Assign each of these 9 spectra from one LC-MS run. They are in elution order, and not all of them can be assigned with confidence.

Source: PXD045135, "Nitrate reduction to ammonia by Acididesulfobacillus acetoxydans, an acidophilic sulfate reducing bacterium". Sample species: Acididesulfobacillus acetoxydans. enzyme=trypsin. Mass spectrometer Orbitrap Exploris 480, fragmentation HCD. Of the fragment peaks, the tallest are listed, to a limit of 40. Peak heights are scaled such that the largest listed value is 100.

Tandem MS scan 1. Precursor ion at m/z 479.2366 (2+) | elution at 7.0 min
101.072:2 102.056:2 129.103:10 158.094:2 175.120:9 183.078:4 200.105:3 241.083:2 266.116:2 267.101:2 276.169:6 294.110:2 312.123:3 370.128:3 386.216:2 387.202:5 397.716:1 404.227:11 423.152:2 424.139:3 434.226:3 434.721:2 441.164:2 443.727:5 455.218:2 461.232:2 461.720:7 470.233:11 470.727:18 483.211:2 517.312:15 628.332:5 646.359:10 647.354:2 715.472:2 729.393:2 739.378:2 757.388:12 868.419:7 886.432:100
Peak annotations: y1 at 175.120, y2 at 276.169, y3 at 404.227, y4 at 517.312, y5 at 646.359, y7 at 886.432, y7++ at 443.727, b2 at 183.078, b3 at 312.123, b4 at 441.164, y1-NH3 at 158.094, y3-H2O at 386.216, y3-NH3 at 387.202, y6-H2O at 757.388, y7-H2O at 868.419, y7-H2O++ at 434.721, b3-H2O at 294.110, b4-H2O at 423.152, b4-NH3 at 424.139, prec-H2O++ at 470.233, prec-NH3++ at 470.727, internal Q[Ammonia-loss]E at 241.083, internal Q[Ammonia-loss]EE at 370.128, internal Q[Ammonia-loss]EEL at 483.211, immonium Q at 101.072, immonium E at 102.056
Peptide call: AQ[Ammonia-loss]EELQTR
Conf.: more likely than not, 75%
Other contenders: another sequence or form (less likely, 25%)
Observed mass: 956.459 Da

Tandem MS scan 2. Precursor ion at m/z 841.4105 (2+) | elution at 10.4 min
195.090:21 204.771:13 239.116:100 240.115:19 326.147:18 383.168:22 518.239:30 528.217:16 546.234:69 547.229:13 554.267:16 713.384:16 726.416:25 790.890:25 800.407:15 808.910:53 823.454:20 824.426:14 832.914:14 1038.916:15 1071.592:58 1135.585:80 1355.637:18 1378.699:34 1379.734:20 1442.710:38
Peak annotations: y4 at 554.267, y10 at 1135.585, y13 at 1442.710, b2 at 239.116, b3 at 326.147, b4 at 383.168, b5 at 546.234, y10-CH4SO at 1071.592, y13-CH4SO at 1378.699, b5-H2O at 528.217, a5 at 518.239, prec-CH4SO++ at 808.910
Peptide call: THSGYPGGLKEM[Oxidation]PYK isolated at M+1
Conf.: more likely than not, 80%
Other contenders: another sequence or form (less likely, 20%)
Observed mass: 1680.806 Da (M+1 peak)

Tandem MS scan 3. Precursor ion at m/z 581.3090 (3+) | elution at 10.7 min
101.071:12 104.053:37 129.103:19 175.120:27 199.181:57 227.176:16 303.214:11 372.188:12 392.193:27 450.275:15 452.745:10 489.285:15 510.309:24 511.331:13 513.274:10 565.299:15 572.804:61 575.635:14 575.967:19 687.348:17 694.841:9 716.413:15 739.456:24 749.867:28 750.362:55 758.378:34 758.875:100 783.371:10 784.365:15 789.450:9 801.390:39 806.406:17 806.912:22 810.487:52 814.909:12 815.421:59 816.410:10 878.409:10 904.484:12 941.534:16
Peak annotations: y1 at 175.120, y2 at 303.214, y4 at 489.285, y7 at 801.390, y13++ at 758.378, y14++ at 814.909, b2 at 227.176, b4 at 511.331, b6 at 739.456, b7 at 810.487, b8 at 941.534, y6-NH3 at 687.348, y7-H2O at 783.371, y7-NH3 at 784.365, y7-H2O++ at 392.193, y13-NH3++ at 749.867, y14-NH3++ at 806.406, a2 at 199.181, prec-NH3+++ at 575.635, immonium Q at 101.071, immonium M at 104.053, prec-NH3+++ isotope at 575.967, y14-NH3++ isotope at 806.912
Peptide call: LLQRVEAMN[Ammonia-loss]QSGEKR
Conf.: less likely, 35%
Other contenders: LLQRVEAMNQ[Ammonia-loss]SGEKR (less likely, 35%); another sequence or form (less likely, 30%)
Localization is not certain.
Observed mass: 1740.905 Da

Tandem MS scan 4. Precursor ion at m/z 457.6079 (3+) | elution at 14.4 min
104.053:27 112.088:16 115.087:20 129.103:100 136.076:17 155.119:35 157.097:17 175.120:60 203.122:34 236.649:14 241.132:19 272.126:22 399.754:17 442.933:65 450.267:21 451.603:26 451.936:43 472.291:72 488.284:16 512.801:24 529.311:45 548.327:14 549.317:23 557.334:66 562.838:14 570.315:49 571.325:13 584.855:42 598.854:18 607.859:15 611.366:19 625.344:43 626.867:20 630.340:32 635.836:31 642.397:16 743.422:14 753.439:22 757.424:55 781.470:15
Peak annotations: y1 at 175.120, y4 at 472.291, y4++ at 236.649, y7++ at 399.754, y9++ at 557.334, b5 at 630.340, b6 at 743.422, b7++ at 450.267, b9++ at 549.317, b10++ at 598.854, y5-NH3 at 611.366, y7-NH3 at 781.470, y9-H2O++ at 548.327, y10-NH3++ at 626.867, b2-NH3 at 241.132, prec-H2O+++ at 451.603, prec-NH3+++ at 451.936, immonium R-NH3 at 112.088
Peptide call: TRW[Oxidation]LGIRPTVR
Conf.: more likely than not, 75%
Other contenders: another sequence or form (less likely, 25%)
Observed mass: 1369.802 Da

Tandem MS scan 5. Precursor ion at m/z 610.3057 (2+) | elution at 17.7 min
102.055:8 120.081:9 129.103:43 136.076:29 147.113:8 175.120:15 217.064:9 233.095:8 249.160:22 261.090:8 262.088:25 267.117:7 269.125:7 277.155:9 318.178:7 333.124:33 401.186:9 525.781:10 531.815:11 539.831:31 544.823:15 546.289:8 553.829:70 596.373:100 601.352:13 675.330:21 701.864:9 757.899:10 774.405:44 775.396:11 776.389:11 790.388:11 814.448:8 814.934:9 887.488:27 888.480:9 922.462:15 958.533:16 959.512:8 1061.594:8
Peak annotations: y1 at 147.113, y3 at 318.178, y5 at 546.289, y6 at 675.330, y7 at 774.405, y8 at 887.488, y9 at 958.533, b2 at 262.088, b3 at 333.124, y1-H2O at 129.103, b3-CH4SO at 269.125, immonium E at 102.055
Peptide call: M[Oxidation]NAIVEDLNGK
Conf.: almost certain, 99%
Formula: C50H86N14O19S | Calculated monoisotopic mass: 1218.5914 Da | Protein: Aminotransferase class I and II (DEACI_2848, A0A8S0Y3K8) | Observed mass: 1218.597 Da

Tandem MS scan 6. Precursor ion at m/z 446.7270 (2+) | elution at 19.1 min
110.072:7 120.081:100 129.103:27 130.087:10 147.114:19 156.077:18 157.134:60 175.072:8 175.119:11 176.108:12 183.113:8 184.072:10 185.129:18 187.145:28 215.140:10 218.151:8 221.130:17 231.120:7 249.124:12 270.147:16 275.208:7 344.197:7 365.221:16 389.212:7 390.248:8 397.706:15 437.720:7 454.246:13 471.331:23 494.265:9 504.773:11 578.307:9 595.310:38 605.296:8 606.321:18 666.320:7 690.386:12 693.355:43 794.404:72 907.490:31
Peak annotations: y1 at 147.114, y2 at 218.151, y3 at 365.221, y4 at 494.265, y5 at 595.310, y7++ at 389.212, y1-H2O at 129.103, y1-NH3 at 130.087, y6-H2O at 690.386, a3 at 270.147, prec-H2O++ at 437.720, immonium F at 120.081
Peptide call: DS[Dehydrated]LTEFAK
Conf.: about even, 50%
Other contenders: D[Dehydrated]SLTEFAK (less likely, 35%); another sequence or form (less likely, 15%)
Localization is not certain.
Protein: Aspartyl/glutamyl-tRNA amidotransferase subunit B-related protein (DEACI_1271, A0A8S0Y0U8) | Observed mass: 891.439 Da

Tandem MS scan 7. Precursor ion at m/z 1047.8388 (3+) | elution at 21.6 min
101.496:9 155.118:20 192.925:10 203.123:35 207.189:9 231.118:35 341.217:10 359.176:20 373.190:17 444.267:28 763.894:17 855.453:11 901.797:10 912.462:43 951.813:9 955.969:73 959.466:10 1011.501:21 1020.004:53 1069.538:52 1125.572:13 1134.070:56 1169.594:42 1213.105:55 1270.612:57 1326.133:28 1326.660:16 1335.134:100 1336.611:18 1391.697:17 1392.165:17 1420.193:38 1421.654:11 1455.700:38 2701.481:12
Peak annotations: y15++ at 763.894, y18++ at 912.462, y19++ at 955.969, y20++ at 1020.004, y21++ at 1069.538, y22++ at 1134.070, y23++ at 1169.594, y24++ at 1213.105, y25++ at 1270.612, y26++ at 1335.134, y27++ at 1391.697, y28++ at 1420.193, y29++ at 1455.700, b2 at 231.118, b4 at 359.176, y20-NH3++ at 1011.501, y26-H2O++ at 1326.133, a2 at 203.123
Peptide call: VMAGIEDSAEVQSPAEARDSQNPGGVSVPSR isolated at M+1
Conf.: highly likely, 90%
Formula: C128H210N40O50S | Calculated monoisotopic mass: 3139.4840 Da | Protein: D-lysine 5,6-aminomutase alpha subunit (DEACI_2074, A0A8S0W384) | Observed mass: 3140.495 Da (M+1 peak)

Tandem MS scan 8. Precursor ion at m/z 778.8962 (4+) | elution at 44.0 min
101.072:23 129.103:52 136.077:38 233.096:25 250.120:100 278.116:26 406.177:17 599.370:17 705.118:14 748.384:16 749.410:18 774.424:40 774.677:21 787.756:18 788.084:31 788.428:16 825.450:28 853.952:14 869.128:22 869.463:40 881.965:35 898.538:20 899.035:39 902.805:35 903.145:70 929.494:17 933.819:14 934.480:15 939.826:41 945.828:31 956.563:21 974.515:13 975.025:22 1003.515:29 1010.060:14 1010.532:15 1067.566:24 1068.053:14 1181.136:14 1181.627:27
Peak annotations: y15++ at 853.952, y18++ at 975.025, y19++ at 1010.532, y20++ at 1067.566, y22++ at 1181.627, y22+++ at 788.084, y24+++ at 869.463, y25+++ at 903.145, y26+++ at 945.828, b2 at 278.116, b3 at 406.177, y1-H2O at 129.103, a2 at 250.120, immonium Q at 101.072, immonium Y at 136.077
Peptide call: NYQTMLDLNAGKGPVYMRTEEAIAN[Deamidated]LAK
Conf.: about even, 55%
Other contenders: NYQTMLDLN[Deamidated]AGKGPVYMRTEEAIANLAK (less likely, 15%); another sequence or form (less likely, 30%)
Localization is not certain.
Observed mass: 3111.556 Da

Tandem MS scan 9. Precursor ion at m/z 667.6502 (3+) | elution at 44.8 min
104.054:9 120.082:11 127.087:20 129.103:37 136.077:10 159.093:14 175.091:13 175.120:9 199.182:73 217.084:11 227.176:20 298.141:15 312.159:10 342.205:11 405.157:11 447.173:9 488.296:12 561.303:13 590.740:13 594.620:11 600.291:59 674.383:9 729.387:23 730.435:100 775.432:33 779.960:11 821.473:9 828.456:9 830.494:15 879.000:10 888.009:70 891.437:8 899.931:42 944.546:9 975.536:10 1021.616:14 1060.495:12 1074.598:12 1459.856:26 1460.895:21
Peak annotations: y1 at 175.120, y4 at 488.296, y7 at 821.473, y15++ at 899.931, y15+++ at 600.291, a2 at 175.091, immonium M at 104.054, immonium Y at 136.077, immonium W at 159.093
Peptide call: AMPGWLDELEGYIKQGR and a calcium ion in place of two protons (+37.947 Da), position not fixed by the fragments
Conf.: about even, 40%
Other contenders: another sequence or form (about even, 60%)
Observed mass: 1999.929 Da